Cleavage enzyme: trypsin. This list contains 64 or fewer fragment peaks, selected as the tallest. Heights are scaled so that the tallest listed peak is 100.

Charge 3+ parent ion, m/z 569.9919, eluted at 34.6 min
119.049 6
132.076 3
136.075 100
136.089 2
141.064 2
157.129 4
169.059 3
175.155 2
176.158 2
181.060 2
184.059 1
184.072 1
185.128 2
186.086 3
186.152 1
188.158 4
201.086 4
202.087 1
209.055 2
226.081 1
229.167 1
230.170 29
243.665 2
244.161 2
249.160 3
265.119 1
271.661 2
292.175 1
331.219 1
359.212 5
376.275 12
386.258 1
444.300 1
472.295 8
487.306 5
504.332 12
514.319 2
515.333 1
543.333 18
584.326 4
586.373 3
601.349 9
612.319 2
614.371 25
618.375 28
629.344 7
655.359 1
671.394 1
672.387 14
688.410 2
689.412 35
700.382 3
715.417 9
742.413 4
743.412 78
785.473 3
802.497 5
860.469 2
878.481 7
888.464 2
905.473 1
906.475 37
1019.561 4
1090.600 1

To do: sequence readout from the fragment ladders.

For precursor m/z 569.9919 and charge 3+: neutral mass 1706.954 Da.

Series: y; read from: C-terminus; start: water plus a proton (19.018):
y1 376.275: +357.257 = K(+229.16)
y2 504.332: +128.057 = Q
y3 618.375: +114.043 = N
y4 689.412: +71.037 = A
y5 802.497: +113.085 = L/I
Last y ion to whole peptide (MH+): 905.46 = a stretch that the mass alone does not identify

b ions in order from the N-terminus, measured from a proton (1.007):
b1 359.212: +358.205 = E with the terminal +229.16
b2 472.295: +113.083 = L/I
b3 543.333: +71.038 = A
b4 614.371: +71.038 = A
b5 743.412: +129.041 = E
b6 906.475: +163.063 = Y
b7 1019.561: +113.086 = L/I
b8 1090.600: +71.039 = A
Interval from the last b ion to the full peptide (MH+ less H2O): 599.35 = a stretch that the mass alone does not identify

[+229.1629]-ELAAEYIANQK[+229.1629] matches; calculated mass 1706.961 Da. The masses do not tell L from I, so that choice is not read from the ladders.

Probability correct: 99%
Assigned peaks: 136.08 immonium Y | 185.13 int(LA) | 186.09 int(AN) | 201.09 int(AE) | 230.17 cleaved tag | 331.22 a_1+ | 359.21 b_1+ | 376.28 y_1+ | 444.30 a_2+ | 472.30 b_2+ | 487.31 y_2-NH3+ | 504.33 y_2+ | 515.33 a_3+ | 543.33 b_3+ | 586.37 a_4+ | 601.35 y_3-NH3+ | 614.37 b_4+ | 618.38 y_3+ | 672.39 y_4-NH3+ | 689.41 y_4+ | 715.42 a_5+ | 743.41 b_5+ | 785.47 y_5-NH3+ | 802.50 y_5+ | 878.48 a_6+ | 888.46 b_6-H2O+ | 906.48 b_6+ | 1019.56 b_7+ | 1090.60 b_8+